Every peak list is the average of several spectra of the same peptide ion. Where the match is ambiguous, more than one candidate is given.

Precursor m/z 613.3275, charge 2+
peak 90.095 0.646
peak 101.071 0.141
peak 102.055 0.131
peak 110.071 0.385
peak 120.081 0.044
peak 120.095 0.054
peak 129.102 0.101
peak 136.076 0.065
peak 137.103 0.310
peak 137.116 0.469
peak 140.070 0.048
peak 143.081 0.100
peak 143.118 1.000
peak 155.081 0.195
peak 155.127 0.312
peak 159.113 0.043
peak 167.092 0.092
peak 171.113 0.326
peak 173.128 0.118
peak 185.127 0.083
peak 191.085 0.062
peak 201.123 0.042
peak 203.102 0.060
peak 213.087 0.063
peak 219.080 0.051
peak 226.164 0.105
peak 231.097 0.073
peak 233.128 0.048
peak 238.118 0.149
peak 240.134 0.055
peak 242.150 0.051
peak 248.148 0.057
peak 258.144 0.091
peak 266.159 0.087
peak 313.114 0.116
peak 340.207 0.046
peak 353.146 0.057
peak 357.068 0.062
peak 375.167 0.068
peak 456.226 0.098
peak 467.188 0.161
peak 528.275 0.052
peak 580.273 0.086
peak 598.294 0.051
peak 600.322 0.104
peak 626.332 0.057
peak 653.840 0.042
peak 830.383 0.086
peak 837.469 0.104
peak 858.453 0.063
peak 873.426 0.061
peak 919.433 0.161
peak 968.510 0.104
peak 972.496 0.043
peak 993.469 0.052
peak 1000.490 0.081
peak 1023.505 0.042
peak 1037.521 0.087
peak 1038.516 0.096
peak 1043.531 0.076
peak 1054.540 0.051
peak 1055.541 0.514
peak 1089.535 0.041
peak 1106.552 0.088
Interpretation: AVSMAR[Label:13C(6)15N(4)]PYNAK[Label:13C(6)15N(2)] (99%)
Modifications: a heavy SILAC label on R6 and a heavy SILAC label on K11; Chemical formula: C40[13C]12H86N10[15N]6O15S; Order taken from the database: A1-V2, A5-R6, P7-Y8
Matched peaks:
peak 90.095 0.646 "?"
peak 101.071 0.141 "?"
peak 102.055 0.131 "?"
peak 110.071 0.385 "?"
peak 120.081 0.044 "?"
peak 120.095 0.054 "?"
peak 129.102 0.101 "?"
peak 136.076 0.065 "imm. Y"
peak 137.103 0.310 "?"
peak 137.116 0.469 "y1-H2O"
peak 140.070 0.048 "?"
peak 143.081 0.100 "?"
peak 143.118 1.000 "a2"
peak 155.081 0.195 "?"
peak 155.127 0.312 "y1"
peak 159.113 0.043 "?"
peak 167.092 0.092 "?"
peak 171.113 0.326 "b2"
peak 173.128 0.118 "?"
peak 185.127 0.083 "?"
peak 191.085 0.062 "?"
peak 201.123 0.042 "?"
peak 203.102 0.060 "?"
peak 213.087 0.063 "?"
peak 219.080 0.051 "?"
peak 226.164 0.105 "y2"
peak 231.097 0.073 "?"
peak 233.128 0.048 "?"
peak 238.118 0.149 "?"
peak 240.134 0.055 "b3-H2O"
peak 242.150 0.051 "?"
peak 248.148 0.057 "?"
peak 258.144 0.091 "b3"
peak 266.159 0.087 "?"
peak 313.114 0.116 "?"
peak 340.207 0.046 "y3"
peak 353.146 0.057 "?"
peak 357.068 0.062 "?"
peak 375.167 0.068 "internal-PYN"
peak 456.226 0.098 "internal-SMAR[Label:13C(6)15N(4)]"
peak 467.188 0.161 "?"
peak 528.275 0.052 "y9++"
peak 580.273 0.086 "?"
peak 598.294 0.051 "?"
peak 600.322 0.104 "y5"
peak 626.332 0.057 "b6"
peak 653.840 0.042 "?"
peak 830.383 0.086 "?"
peak 837.469 0.104 "y7"
peak 858.453 0.063 "?"
peak 873.426 0.061 "?"
peak 919.433 0.161 "?"
peak 968.510 0.104 "y8"
peak 972.496 0.043 "a9"
peak 993.469 0.052 "?"
peak 1000.490 0.081 "b9"
peak 1023.505 0.042 "?"
peak 1037.521 0.087 "?"
peak 1038.516 0.096 "y9-NH3"
peak 1043.531 0.076 "?"
peak 1054.540 0.051 "?"
peak 1055.541 0.514 "y9"
peak 1089.535 0.041 "?"
peak 1106.552 0.088 "?"

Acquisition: This sample is of Escherichia coli origin. MS/MS fragmentation: HCD.